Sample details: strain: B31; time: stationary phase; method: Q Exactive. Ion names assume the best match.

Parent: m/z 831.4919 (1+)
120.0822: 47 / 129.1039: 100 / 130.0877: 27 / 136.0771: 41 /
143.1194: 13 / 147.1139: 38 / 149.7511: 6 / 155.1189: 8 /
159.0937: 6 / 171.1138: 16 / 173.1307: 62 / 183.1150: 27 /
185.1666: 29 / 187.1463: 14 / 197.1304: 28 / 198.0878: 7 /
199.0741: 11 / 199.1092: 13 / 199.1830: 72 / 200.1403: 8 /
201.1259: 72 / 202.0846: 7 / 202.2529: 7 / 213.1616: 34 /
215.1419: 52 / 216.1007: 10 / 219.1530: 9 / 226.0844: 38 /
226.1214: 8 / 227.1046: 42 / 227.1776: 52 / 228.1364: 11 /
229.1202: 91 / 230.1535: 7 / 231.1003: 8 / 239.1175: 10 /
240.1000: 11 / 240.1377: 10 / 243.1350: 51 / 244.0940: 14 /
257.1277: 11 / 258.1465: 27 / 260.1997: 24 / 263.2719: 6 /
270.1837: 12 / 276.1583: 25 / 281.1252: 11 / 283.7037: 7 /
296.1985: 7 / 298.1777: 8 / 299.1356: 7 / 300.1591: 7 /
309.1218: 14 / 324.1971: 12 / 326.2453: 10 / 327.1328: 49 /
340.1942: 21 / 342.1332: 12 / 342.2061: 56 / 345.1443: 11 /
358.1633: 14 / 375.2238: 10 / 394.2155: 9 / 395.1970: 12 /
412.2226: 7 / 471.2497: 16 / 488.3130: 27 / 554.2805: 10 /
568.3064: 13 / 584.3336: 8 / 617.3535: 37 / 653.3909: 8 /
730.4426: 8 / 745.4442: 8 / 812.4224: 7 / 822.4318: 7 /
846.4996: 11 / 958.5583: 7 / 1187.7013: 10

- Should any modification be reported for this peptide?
  Yes. On the peptide: deamidation on N3.

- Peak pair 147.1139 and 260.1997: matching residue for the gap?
  Gap 113.0858: leucine or isoleucine (L/I), residue mass 113.0841.

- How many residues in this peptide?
  It contains 7 residues.

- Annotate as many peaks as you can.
  129.10 [y1-H2O], 147.11 [y1], 199.18 [a2], 227.18 [b2], 260.20 [y2], 342.21 [b3], 471.25 [b4]

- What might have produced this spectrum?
  * ILN[Deamidated]ETIK [near certain, 99%]

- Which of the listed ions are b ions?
  b2, b3 and b4.

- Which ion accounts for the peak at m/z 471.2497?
  The ion b4 gives the peak at m/z 471.2497; it corresponds to the first 4 residues (ILNE), charge 1+.

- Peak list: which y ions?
  y1 and y2.

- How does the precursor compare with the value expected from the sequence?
  The deviation from the calculated m/z of 831.4822 is +11.7 ppm.